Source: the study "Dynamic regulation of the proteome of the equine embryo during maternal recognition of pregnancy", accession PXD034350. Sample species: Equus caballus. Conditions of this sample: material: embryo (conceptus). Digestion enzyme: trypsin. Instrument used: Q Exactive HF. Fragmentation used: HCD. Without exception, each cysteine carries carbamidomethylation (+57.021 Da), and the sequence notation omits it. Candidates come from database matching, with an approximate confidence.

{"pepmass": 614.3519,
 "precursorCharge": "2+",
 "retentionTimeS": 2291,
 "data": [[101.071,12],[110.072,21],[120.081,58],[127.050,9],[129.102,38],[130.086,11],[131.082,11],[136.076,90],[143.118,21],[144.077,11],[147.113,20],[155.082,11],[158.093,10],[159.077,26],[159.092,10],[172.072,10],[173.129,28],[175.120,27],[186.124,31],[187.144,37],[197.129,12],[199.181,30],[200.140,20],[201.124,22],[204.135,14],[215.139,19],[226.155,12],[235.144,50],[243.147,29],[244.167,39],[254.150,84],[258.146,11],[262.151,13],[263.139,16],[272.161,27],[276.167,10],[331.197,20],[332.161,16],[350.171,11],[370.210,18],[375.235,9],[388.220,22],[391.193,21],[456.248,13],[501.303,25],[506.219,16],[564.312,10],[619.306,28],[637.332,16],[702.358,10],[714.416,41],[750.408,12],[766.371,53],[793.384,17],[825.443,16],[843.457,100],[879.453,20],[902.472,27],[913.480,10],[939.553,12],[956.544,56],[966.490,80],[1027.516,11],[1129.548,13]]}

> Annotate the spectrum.
y1 +K at 147.113, y2 +P at 244.167, y3 +S at 331.197, y4 +G at 388.220, y5 +L at 501.303, y7 +NV at 714.416, y8 +E at 843.457, y9 +I at 956.544, b2 +AS at 159.077, b3 +L at 272.161, y1-H2O at 129.102, y1-NH3 at 130.086, y2-H2O at 226.155, y4-H2O at 370.210, y8-H2O at 825.443, b3-H2O at 254.150, a2 at 131.082, LGS internal at 258.146, IENV internal at 456.248

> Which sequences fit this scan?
{"ASLIENVLGSPK": "secure, 99%"}